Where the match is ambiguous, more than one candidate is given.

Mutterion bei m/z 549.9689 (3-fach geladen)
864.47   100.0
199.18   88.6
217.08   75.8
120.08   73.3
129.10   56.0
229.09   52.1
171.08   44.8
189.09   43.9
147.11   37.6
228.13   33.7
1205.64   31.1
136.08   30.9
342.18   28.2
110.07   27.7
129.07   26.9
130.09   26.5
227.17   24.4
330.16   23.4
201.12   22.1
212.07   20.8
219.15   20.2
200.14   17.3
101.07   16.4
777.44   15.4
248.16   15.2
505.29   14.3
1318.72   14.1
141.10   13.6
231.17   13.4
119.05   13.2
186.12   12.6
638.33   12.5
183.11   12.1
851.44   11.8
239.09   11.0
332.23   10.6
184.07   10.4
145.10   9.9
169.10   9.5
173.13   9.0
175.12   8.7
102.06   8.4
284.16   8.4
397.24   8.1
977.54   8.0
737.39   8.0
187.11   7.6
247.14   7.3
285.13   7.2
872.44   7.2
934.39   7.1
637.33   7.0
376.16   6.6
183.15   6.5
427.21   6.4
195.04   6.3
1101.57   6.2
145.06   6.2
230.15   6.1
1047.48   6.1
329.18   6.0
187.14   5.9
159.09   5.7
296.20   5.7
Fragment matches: 129.10 = y1-H2O, 130.09 = y1-NH3, 147.11 = y1, 189.09 = a2, 201.12 = y4-NH3^2+, 217.08 = b2, 230.15 = y2-H2O, 248.16 = y2, 330.16 = b3, 342.18 = internal INN, 505.29 = y5, 777.44 = y7, 864.47 = y8, 1205.64 = y11, 1318.72 = y12
Leading candidate: TDLINNISSK[Carbamidomethyl]SGLTK - more likely than not, 75%; alternatively anything else - less likely, 25%

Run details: Cleavage enzyme: trypsin. Measured on Q Exactive. Processing: isotope clusters collapsed and converted to charge 1; other peaks left as measured.